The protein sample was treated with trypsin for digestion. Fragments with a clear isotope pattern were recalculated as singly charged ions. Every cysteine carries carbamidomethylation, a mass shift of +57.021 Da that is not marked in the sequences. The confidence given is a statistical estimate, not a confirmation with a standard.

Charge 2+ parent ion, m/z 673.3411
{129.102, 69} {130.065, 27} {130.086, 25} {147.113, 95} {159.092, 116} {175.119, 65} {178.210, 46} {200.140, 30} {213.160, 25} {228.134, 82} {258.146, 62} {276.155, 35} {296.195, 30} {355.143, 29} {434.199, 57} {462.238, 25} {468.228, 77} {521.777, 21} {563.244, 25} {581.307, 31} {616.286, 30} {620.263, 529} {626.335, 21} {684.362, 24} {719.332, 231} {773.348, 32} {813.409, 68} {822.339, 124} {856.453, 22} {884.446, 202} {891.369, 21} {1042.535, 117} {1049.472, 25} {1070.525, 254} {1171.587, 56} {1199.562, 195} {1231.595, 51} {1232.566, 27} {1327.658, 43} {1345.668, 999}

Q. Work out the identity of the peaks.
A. y1-18 129.102, y1-17 130.086, y1 147.113, W immonium 159.092, a3 258.146, y2 276.155, y3 462.238, b6 684.362, y6-18 773.348, b7 813.409, a8 856.453, b8 884.446, y8-18 1042.535, b9 1070.525, b10 1199.562, parent 1345.668

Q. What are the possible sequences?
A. LGDRLEEAWEK (confidence 99%)

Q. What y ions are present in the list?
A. y1, y2 and y3.

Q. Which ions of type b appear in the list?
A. b6, b7, b8, b9 and b10.